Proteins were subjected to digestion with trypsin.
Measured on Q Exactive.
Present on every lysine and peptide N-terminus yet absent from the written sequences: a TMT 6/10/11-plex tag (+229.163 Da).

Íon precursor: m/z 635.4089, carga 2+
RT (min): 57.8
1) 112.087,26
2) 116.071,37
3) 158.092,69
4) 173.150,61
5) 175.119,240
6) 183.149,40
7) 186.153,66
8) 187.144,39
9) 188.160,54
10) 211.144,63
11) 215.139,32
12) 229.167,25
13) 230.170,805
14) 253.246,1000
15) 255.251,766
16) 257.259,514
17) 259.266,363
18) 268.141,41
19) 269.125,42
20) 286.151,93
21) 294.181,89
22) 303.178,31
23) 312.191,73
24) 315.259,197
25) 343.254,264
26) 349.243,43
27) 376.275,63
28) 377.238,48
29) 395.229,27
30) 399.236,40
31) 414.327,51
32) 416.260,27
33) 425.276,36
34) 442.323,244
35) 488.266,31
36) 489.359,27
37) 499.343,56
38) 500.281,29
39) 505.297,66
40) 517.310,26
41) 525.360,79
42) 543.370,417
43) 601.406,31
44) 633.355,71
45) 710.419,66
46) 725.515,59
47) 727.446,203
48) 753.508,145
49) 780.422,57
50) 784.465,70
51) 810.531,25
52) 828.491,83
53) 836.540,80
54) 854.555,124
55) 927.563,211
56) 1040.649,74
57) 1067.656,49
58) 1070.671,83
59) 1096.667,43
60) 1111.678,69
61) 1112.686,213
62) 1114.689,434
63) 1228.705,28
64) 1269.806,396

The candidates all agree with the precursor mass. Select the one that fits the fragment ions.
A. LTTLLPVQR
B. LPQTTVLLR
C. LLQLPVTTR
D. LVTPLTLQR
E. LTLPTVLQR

D, peptide LVTPLTLQR. The number of matched b and y ions is 4 for A, 4 for B, 3 for C, 12 for D and 6 for E.

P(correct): 99%
Peak annotations:
112.087 imm. R-NH3
158.092 y1-NH3
175.119 y1
230.170 cleaved tag
286.151 y2-NH3
294.181 internal TPL-H2O
303.178 y2
312.191 internal TPL
315.259 a1
343.254 b1
399.236 y3-NH3
414.327 a2
416.260 y3
425.276 internal PLTL
442.323 b2
500.281 y4-NH3
517.310 y4
525.360 b3-H2O
543.370 b3
710.419 y6-NH3
725.515 a5
727.446 y6
753.508 b5
828.491 y7
836.540 b6-H2O
854.555 b6
927.563 y8
1269.806 precursor